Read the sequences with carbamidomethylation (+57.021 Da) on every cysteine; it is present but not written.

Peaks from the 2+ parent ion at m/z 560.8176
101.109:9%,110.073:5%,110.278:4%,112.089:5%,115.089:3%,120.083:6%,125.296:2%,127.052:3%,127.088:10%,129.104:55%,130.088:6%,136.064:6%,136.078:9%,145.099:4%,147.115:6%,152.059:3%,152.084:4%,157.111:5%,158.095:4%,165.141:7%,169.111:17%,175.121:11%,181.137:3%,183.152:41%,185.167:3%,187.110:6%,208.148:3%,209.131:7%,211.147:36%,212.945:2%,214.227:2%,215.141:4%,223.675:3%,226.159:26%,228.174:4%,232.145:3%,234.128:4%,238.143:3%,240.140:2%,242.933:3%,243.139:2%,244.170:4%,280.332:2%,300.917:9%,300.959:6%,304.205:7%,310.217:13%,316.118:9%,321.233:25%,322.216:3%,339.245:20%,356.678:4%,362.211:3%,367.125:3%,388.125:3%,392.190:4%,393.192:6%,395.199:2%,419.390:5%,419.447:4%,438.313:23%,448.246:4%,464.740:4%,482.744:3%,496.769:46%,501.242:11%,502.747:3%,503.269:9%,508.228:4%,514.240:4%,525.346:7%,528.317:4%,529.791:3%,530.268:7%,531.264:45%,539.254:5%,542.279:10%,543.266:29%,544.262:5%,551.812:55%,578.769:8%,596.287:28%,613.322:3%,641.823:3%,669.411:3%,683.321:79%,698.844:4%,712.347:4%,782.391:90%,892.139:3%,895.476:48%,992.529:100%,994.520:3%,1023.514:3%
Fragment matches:
175.121 y(1)
232.145 y(2)
596.287 y(6)
683.321 y(7)
782.391 y(8)
895.476 y(9)
448.246 y(9)²⁺
992.529 y(10)
496.769 y(10)²⁺
226.159 b(2)
339.245 b(3)
438.313 b(4)
525.346 b(5)
157.111 y(1)-H2O
158.095 y(1)-NH3
208.148 b(2)-H2O
209.131 b(2)-NH3
321.233 b(3)-H2O
322.216 b(3)-NH3
101.109 a(1)
551.812 parent-H2O²⁺
183.152 int(PI-CO)
187.110 int(VS)
211.147 int(PI)
310.217 int(PIV)
112.089 imm. R-NH3
136.078 imm. Y
Assignment: KPIVSGSGYGR - 0.99
Theoretical neutral mass: 1119.6037 Da
Precursor mass error: +15.1 ppm
Bonds covered: 7 of 10
Measured neutral mass: 1119.621 Da
Stretches of unproven order: G6-Y9

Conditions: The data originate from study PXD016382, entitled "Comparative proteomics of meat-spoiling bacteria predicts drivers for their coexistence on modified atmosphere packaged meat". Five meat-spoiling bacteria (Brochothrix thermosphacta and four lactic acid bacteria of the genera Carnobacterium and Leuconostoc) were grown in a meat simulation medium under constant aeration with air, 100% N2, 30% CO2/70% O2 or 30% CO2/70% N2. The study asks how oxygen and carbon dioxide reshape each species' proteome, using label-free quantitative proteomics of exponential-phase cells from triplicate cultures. Experimental condition: material: bacterial cells; medium: meat simulation medium; time: exponential growth phase. The protease used was trypsin. Which instrument and fragmentation? Q Exactive HF-X and HCD.